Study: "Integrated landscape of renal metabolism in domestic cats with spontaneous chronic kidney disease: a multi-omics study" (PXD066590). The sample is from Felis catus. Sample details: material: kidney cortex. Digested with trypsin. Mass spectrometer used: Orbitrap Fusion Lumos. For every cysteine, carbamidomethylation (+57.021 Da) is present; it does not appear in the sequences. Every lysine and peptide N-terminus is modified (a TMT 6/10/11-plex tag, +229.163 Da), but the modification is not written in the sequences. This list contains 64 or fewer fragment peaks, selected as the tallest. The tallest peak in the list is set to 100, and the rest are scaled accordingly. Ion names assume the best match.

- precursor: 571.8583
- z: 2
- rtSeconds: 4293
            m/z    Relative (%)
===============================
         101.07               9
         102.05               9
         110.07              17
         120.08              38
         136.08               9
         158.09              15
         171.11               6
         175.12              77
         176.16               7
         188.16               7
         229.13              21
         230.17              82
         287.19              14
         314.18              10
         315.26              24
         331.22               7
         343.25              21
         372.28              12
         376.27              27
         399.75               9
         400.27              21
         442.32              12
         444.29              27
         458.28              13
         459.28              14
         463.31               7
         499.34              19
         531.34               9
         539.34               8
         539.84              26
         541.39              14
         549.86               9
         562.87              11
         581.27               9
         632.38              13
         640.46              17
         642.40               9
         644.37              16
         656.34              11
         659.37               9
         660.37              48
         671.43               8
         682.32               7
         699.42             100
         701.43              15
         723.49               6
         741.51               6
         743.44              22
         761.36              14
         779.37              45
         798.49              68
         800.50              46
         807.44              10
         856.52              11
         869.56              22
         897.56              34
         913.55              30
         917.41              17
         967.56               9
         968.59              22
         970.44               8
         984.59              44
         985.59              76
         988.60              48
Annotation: 102.05 -> immonium E, 158.09 -> y1-17, 175.12 -> y1, 229.13 -> y2-17, 230.17 -> cleaved tag, 287.19 -> b1, 372.28 -> a2, 400.27 -> b2, 444.29 -> y4, 499.34 -> b3, 644.37 -> y6, 671.43 -> a5, 699.42 -> b5, 743.44 -> y7, 798.49 -> b6, 856.52 -> y8, 869.56 -> a7, 897.56 -> b7, 968.59 -> b8
Sequences that fit:
#1 GLVAEVVAR, probability 0.99
Calculated monoisotopic mass: 1141.7022 Da | Error: -0.1 ppm | Bond coverage: 7 of 8 | Protein's organism: Felis catus